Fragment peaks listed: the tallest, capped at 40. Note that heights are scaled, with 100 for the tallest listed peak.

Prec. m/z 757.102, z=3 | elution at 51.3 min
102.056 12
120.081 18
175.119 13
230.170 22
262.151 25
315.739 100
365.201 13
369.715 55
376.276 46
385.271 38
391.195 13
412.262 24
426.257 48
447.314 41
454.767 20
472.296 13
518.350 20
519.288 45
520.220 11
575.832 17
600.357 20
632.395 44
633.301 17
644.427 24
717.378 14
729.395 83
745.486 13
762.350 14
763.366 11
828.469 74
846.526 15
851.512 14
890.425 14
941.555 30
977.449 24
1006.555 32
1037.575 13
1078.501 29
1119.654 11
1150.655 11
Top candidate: [TMT6plex]-K[TMT6plex]C[Trioxidation]LGELIC[Carbamidomethyl]TLNAAK[TMT6plex]
Match confidence: strong
Mods: a TMT 6/10/11-plex tag on the N-terminus, a TMT 6/10/11-plex tag on K1, trioxidation on C2, carbamidomethylation on C8 and a TMT 6/10/11-plex tag on K14; Molecular formula: C89[13C]12H176N21[15N]3O29S2; Intensity explained: 43%; Backbone bonds with an ion: 12 of 13; Precursor neutral mass: 2268.284 Da; Residues the ladder does not order: K1-C2
Matched peaks: imm E (102.056), tag ion (230.170), b2^2 (369.715), y1 (376.276), b3^2 (426.257), y2 (447.314), b4^2 (454.767), y3 (518.350), b5^2 (519.288), b6^2 (575.832), y4 (632.395), y5 (745.486), y6 (846.526), b3 (851.512), y7 (1006.555), b5 (1037.575), b6 (1150.655)

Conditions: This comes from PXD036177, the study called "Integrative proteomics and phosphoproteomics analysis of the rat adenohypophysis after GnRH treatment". Species: Rattus norvegicus. Experimental condition: material: adenohypophysis; multiplexed conditions: negative control and GnRH (gonadorelin) treated. Digestion of the proteins employed trypsin. The spectra come from Q Exactive HF, and fragmentation was by HCD.